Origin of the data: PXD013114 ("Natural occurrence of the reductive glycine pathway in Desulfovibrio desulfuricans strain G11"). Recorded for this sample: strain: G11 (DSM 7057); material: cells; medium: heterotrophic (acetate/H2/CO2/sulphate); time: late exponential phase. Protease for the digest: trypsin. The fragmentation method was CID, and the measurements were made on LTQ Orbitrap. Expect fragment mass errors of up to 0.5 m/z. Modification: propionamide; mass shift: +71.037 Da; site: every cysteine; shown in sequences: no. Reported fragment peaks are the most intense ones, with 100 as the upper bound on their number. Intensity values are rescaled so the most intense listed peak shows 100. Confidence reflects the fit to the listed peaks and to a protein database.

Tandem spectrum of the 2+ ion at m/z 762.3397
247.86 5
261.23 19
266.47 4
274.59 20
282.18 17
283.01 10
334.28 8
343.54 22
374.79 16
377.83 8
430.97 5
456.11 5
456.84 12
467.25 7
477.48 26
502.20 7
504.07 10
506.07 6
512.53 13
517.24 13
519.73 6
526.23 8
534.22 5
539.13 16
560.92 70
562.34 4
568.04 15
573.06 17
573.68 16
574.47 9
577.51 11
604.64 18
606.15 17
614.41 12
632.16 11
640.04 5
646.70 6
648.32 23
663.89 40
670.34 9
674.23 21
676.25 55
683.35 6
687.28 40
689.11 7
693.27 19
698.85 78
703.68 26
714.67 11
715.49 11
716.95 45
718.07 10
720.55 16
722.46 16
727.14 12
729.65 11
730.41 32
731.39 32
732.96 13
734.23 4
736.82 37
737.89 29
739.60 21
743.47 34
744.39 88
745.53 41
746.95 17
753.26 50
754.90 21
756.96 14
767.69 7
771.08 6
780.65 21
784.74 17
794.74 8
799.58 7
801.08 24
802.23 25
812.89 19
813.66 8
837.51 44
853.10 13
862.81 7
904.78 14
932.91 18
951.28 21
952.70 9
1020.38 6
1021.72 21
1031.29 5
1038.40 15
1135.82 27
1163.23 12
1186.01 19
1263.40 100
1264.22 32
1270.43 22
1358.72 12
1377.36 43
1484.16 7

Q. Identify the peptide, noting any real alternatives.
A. LM[Oxidation]GADAM[Oxidation]DNPDTLK
Est. probability: 0.99
Could also be: none found

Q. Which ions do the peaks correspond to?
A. {"y5": 573.06, "y6": 687.28, "y7": 802.23, "y9": 1020.38, "y12": 1263.40, "y12(2+)": 632.16, "b2": 261.23, "b5": 504.07, "b9": 951.28, "b11": 1163.23, "b13": 1377.36, "b10-NH3": 1031.29, "parent-H2O(2+)": 753.26, "y12 iso1": 1264.22}

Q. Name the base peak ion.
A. The signal at m/z 1263.40 corresponds to y12, namely the last 12 residues (GADAMDNPDTLK), charge 1+.

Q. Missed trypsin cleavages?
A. Count: 0.